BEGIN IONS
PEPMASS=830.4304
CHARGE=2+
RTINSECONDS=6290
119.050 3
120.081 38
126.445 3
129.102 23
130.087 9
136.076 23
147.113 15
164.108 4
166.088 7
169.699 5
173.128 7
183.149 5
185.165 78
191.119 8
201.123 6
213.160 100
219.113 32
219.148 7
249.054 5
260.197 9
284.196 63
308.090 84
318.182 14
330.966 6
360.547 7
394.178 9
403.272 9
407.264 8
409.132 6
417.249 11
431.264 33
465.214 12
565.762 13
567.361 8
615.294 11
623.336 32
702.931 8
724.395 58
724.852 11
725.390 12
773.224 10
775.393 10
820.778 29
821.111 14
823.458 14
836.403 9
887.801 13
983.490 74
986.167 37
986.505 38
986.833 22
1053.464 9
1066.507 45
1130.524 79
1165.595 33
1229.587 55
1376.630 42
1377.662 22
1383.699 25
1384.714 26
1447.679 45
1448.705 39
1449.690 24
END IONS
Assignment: IVAFVM(ox)C(cam)VTSEFLK [99%]
Mods: oxidation on M6 and carbamidomethylation on C7
Elemental formula: C76H122N16O21S2
Precursor error: +3.0 ppm
Explained intensity: 62%
Cleavages seen: 11 of 13
From protein: Secreted salivary gland peptide, putative (8027382, B7PBF4)
Protein's organism: Ixodes scapularis
Residues whose order the peaks leave open: I1-V2, S10-E11
Labelled peaks: 120.081 [imm(F)]; 129.102 [y1-H2O]; 130.087 [y1-NH3]; 147.113 [y1]; 173.128 [internal VT-CO]; 185.165 [a2]; 191.119 [internal AF-CO]; 201.123 [internal VT]; 213.160 [b2]; 219.113 [internal AF]; 260.197 [y2]; 284.196 [b3]; 318.182 [internal VAF]; 394.178 [internal FVM(ox)]; 403.272 [a4]; 407.264 [y3]; 417.249 [internal VAFV]; 431.264 [b4]; 465.214 [internal AFVM(ox)]; 565.762 [y9^2]; 615.294 [y10^2]; 623.336 [y5]; 724.395 [y6]; 823.458 [y7]; 983.490 [y8]; 1130.524 [y9]; 1165.595 [y10-CH4SO]; 1229.587 [y10]; 1383.699 [y12-CH4SO]; 1384.714 [y12-CH4SO isotope]; 1447.679 [y12]

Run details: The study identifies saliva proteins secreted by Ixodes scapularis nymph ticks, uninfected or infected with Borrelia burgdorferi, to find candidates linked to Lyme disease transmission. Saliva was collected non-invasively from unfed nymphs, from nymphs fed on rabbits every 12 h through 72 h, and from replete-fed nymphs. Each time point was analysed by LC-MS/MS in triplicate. Saliva collected into 2% pilocarpine-PBS; about 2 µg protein digested in-solution with trypsin in 2 M urea, reduced with TCEP, alkylated with iodoacetamide; nanoflow LC-MS/MS on a Q Exactive; spectral counting (NSAF). Enzyme: trypsin. Data were collected on Q Exactive.